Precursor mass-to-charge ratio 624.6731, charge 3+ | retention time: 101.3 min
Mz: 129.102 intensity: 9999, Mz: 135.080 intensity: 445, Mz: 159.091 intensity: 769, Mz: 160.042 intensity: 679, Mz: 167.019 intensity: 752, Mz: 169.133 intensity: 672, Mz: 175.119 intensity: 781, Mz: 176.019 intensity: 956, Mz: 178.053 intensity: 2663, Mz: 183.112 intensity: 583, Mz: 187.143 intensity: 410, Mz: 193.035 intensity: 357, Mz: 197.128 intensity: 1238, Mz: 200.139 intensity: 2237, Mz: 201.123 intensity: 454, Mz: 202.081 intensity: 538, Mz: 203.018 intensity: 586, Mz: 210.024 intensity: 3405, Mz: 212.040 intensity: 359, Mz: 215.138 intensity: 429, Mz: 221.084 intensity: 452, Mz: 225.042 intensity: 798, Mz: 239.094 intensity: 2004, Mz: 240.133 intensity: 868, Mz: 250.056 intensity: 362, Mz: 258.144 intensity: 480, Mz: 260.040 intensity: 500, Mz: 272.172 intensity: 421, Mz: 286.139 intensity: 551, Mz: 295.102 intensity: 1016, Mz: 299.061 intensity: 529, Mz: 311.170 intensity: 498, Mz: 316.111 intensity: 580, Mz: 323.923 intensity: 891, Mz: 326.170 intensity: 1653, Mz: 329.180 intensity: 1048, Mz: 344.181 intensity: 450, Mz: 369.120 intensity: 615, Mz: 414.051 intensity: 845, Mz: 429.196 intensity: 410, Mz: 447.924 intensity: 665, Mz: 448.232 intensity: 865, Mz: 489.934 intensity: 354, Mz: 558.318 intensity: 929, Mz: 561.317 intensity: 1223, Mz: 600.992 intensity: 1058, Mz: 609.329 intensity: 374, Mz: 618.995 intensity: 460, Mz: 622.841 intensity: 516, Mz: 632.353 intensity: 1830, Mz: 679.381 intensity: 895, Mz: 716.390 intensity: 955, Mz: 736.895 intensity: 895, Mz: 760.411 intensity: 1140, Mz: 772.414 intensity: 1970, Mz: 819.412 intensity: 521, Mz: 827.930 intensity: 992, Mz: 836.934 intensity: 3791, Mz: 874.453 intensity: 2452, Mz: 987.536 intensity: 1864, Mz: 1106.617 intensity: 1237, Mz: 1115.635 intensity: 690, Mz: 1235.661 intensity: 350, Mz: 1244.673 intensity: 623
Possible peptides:
#1 AKEADIEKLNQALC(cam)LR, 99%
Modifications: carbamidomethylation on C14 | Formula: C79H138N24O26S | Precursor error: +2.1 ppm | Share of listed intensity explained: 41% | Bond coverage: 14 of 15 | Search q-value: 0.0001 | From protein: Sperm-associated antigen 5 (SPAG5, Q96R06) | Residues: 1022-1037 | Species: Homo sapiens | Residues whose order the peaks leave open: C14-L15
Matched peaks:
175.119	y1
448.232	y3
561.317	y4
632.353	y5
760.411	y6
874.453	y7
987.536	y8
1115.635	y9
558.318	y9(2+)
1244.673	y10
622.841	y10(2+)
679.381	y11(2+)
736.895	y12(2+)
772.414	y13(2+)
836.934	y14(2+)
600.992	y15(3+)
200.139	b2
329.180	b3
827.930	y14-18(2+)
183.112	b2-17
311.170	b3-18
618.995	p-17(3+)
316.111	internal EAD
429.196	internal EADI

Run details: The study covers Homo sapiens and Mus musculus. Proteolysis: trypsin. Mass spectrometer: Q Exactive.